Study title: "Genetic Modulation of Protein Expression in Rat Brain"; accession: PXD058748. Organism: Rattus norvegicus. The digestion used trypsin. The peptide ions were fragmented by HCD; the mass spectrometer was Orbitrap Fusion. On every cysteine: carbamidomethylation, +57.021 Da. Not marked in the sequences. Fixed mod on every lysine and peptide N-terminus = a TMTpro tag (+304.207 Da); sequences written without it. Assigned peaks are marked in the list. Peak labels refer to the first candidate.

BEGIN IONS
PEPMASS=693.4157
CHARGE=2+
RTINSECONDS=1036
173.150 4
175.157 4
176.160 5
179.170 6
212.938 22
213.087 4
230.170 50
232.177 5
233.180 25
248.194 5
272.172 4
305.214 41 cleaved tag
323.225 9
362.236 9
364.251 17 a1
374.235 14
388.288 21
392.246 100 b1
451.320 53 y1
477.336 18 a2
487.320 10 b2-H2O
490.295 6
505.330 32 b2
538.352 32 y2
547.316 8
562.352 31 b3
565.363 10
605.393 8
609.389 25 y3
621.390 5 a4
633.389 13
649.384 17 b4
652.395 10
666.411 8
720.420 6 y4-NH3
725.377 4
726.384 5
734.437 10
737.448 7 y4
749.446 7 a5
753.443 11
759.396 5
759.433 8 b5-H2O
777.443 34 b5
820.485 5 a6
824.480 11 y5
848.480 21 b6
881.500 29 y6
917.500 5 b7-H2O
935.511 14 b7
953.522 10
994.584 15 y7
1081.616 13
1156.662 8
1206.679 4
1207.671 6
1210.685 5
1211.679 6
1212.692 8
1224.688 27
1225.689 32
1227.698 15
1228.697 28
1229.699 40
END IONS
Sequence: SLGSQASK
ID confidence: 0.99
Mods: only the fixed ones
Molecular formula: C47[13C]14H106N12[15N]4O19
Theoretical neutral mass: 1384.8171 Da
Precursor error: -0.2 ppm
Backbone bonds with an ion: 7 of 7
Species: Rattus norvegicus
Residues the ladder does not order: none